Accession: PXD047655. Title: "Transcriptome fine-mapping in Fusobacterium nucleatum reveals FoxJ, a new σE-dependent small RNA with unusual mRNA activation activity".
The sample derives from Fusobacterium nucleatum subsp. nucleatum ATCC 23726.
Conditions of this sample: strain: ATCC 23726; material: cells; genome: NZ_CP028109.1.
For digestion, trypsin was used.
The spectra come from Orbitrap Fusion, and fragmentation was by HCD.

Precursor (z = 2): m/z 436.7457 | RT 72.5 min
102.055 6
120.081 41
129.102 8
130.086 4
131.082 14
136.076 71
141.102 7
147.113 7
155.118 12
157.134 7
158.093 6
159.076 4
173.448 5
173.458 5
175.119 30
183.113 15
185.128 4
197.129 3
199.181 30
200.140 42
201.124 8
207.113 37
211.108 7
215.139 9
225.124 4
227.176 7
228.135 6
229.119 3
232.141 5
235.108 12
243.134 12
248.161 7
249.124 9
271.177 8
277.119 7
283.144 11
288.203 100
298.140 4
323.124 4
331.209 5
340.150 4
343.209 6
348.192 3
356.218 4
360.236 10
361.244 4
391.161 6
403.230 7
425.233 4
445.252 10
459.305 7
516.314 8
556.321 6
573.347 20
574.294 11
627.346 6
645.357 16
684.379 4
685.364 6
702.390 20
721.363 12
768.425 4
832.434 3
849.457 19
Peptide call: NLELDIR
Posterior probability: 98%
Calculated monoisotopic mass: 871.4763 Da
Cleavages seen: 5 of 6
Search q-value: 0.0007
Observed mass: 871.477 Da
Fragment ions:
102.055 6 imm E
120.081 41 ?
129.102 8 ?
130.086 4 ?
131.082 14 ?
136.076 71 ?
141.102 7 ?
147.113 7 ?
155.118 12 ?
157.134 7 ?
158.093 6 y_1-NH3
159.076 4 ?
173.448 5 ?
173.458 5 ?
175.119 30 y_1
183.113 15 ?
185.128 4 ?
197.129 3 ?
199.181 30 ?
200.140 42 a_2
201.124 8 ?
207.113 37 ?
211.108 7 b_2-NH3
215.139 9 ?
225.124 4 ?
227.176 7 ?
228.135 6 b_2
229.119 3 ?
232.141 5 ?
235.108 12 ?
243.134 12 ?
248.161 7 ?
249.124 9 ?
271.177 8 y_2-NH3
277.119 7 ?
283.144 11 ?
288.203 100 y_2
298.140 4 ?
323.124 4 ?
331.209 5 ?
340.150 4 b_3-NH3
343.209 6 ?
348.192 3 ?
356.218 4 int(LEL)
360.236 10 ?
361.244 4 ?
391.161 6 ?
403.230 7 y_3
425.233 4 ?
445.252 10 ?
459.305 7 ?
516.314 8 y_4
556.321 6 ?
573.347 20 ?
574.294 11 ?
627.346 6 y_5-H2O
645.357 16 y_5
684.379 4 ?
685.364 6 ?
702.390 20 ?
721.363 12 ?
768.425 4 ?
832.434 3 ?
849.457 19 ?
Apparently also in the isolation window: IIAYFENVGRK (3+, m/z 437.25): y_1 147.113, b_2 227.176, y_3 360.236, y_4 459.305, y_5 573.347, y_6 702.390, y_7 849.457